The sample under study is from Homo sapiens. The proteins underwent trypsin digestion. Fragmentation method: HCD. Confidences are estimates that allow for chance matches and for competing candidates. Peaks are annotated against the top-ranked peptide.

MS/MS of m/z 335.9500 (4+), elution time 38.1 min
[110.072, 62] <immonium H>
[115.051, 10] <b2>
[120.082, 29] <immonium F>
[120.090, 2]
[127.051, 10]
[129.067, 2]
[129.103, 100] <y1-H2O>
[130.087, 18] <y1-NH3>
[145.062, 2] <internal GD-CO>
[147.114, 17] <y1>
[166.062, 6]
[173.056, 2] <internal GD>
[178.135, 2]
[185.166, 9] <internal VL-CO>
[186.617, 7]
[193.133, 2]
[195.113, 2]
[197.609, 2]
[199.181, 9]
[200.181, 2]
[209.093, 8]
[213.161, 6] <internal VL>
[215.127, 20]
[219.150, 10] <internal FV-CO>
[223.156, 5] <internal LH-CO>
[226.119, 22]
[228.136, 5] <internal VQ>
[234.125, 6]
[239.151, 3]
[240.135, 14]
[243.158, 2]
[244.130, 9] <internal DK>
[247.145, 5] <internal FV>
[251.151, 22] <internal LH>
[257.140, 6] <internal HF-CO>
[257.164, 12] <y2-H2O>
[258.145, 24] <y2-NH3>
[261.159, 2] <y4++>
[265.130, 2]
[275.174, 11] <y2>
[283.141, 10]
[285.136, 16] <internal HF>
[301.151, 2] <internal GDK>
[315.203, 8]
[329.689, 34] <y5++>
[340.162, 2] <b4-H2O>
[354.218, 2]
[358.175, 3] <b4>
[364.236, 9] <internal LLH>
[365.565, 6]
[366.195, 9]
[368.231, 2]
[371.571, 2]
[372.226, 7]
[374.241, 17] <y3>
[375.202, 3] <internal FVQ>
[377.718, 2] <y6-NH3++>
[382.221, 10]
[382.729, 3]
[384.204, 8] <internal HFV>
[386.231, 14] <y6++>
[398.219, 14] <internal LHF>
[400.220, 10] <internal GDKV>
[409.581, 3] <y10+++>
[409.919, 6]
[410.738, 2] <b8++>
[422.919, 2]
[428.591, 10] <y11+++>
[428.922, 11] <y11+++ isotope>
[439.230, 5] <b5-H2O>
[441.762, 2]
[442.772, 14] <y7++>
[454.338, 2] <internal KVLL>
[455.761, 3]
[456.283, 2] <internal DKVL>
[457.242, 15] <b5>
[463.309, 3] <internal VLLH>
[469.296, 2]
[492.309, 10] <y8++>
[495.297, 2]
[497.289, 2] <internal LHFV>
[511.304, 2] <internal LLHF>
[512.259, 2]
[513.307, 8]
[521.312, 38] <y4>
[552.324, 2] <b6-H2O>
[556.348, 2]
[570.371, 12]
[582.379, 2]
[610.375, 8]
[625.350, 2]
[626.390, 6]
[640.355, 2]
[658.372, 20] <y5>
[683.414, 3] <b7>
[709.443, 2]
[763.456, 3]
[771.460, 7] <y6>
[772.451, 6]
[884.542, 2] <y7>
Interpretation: GGDKVLLHFVQK (prob. 0.99)
Modified residues: none
Theoretical neutral mass: 1339.7612 Da
Mass error: +7.2 ppm
Protein's organism: Homo sapiens